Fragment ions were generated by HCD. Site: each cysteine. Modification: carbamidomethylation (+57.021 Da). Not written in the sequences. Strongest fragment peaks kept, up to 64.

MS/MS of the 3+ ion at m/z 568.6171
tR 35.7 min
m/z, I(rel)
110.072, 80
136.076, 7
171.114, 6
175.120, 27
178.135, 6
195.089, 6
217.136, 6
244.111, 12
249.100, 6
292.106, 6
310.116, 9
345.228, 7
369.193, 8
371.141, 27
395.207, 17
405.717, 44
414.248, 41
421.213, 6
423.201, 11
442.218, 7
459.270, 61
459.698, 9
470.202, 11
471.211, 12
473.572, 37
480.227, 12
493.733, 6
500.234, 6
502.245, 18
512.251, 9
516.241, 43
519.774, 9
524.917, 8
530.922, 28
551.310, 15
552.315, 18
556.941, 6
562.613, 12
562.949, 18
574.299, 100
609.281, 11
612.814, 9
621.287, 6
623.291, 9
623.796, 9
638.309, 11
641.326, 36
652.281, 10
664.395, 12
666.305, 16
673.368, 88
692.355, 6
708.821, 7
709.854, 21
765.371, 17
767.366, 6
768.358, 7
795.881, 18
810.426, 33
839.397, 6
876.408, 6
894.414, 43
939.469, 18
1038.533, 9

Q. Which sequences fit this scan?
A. LGDHGWVEHVDNGIR (0.99)

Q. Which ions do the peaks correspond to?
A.
574.299 y5+
673.368 y6+
110.072 imm. H
459.270 y4+
405.717 y7++
894.414 b8+
516.241 b9++
473.572 y12+++
641.326 y11++
810.426 y7+
530.922 y14+++
175.120 y1+
709.854 y12++
562.949 p-H2O+++ M+1
795.881 y14++
939.469 y8+
395.207 a4+
765.371 b7+
666.305 b6+
480.227 b5+
244.111 int GW
562.613 p-H2O+++
423.201 b4+
638.309 a6+
1038.533 y9+
623.796 b11++ M+1
612.814 y10++
623.291 b11++
519.774 y9++
310.116 int GDH
708.821 b13++
345.228 y3+
876.408 b8-H2O+
767.366 y13++
195.089 int HG
171.114 b2+